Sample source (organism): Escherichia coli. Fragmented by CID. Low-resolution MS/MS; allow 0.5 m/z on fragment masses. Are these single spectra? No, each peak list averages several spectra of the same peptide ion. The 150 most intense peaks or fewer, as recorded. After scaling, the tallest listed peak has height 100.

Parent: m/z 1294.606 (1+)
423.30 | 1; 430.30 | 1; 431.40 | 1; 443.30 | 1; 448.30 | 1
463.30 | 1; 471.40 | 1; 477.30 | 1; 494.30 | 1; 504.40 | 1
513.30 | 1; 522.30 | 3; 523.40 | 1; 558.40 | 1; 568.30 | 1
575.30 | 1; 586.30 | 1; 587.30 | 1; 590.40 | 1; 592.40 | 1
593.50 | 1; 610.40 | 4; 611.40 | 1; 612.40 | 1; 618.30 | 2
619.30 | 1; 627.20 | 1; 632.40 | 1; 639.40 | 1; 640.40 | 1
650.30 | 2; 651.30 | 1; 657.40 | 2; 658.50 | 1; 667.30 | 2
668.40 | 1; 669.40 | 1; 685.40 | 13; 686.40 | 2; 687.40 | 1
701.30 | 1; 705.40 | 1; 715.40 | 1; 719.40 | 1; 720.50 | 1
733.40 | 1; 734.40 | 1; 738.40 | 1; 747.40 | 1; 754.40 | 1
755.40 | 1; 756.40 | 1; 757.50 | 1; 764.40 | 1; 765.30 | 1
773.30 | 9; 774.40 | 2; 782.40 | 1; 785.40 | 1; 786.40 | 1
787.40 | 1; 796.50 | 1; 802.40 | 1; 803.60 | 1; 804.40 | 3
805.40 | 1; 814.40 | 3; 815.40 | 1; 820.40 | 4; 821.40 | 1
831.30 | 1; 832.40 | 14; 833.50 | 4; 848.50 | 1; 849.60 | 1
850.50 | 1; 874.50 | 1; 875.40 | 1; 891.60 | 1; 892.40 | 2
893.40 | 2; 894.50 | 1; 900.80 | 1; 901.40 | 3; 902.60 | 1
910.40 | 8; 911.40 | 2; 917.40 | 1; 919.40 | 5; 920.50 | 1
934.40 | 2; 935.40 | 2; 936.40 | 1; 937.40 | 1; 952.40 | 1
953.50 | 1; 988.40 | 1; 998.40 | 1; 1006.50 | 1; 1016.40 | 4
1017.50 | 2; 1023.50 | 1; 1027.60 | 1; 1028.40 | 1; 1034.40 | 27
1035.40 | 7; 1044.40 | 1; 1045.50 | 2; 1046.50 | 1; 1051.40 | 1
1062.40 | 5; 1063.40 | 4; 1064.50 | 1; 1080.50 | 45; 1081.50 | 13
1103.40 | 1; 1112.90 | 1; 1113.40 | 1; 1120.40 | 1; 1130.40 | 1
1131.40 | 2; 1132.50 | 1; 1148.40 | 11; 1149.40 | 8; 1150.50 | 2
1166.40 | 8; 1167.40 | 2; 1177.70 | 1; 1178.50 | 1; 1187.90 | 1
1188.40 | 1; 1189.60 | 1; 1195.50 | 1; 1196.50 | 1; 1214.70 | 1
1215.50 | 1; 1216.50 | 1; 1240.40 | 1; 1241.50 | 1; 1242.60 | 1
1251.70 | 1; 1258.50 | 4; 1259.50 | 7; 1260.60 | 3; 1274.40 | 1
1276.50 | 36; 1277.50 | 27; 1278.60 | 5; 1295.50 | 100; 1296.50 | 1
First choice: VDGLHYFSDNK
How sure: confident
Close rivals: none
Modifications: none | Formula: C58H83N15O19 | Calculated monoisotopic mass: 1293.5990 Da | Matched intensity: 48% | Bonds covered: 8 of 10 | Protein: Outer membrane porin C (ompC, P06996) | Location: 38-48 | Species: Escherichia coli | Residues the ladder does not order: V1-D2, G3-L4
Labelled peaks: 610.40: y5; 773.30: y6 +Y; 910.40: y7 +H; 1080.50: y9 +GL; 685.40: b6; 832.40: b7 +F; 919.40: b8 +S; 1034.40: b9 +D; 1148.40: b10 +N; 1062.40: y9-18; 667.30: b6-18; 814.40: b7-18; 901.40: b8-18; 1016.40: b9-18; 1276.50: p-18; 611.40: y5 M+1; 668.40: b6-18 M+1; 686.40: b6 M+1; 774.40: y6 M+1; 815.40: b7-18 M+1; 833.50: b7 M+1; 902.60: b8-18 M+1; 911.40: y7 M+1; 920.50: b8 M+1; 1017.50: b9-18 M+1; 1035.40: b9 M+1; 1081.50: y9 M+1; 1149.40: b10 M+1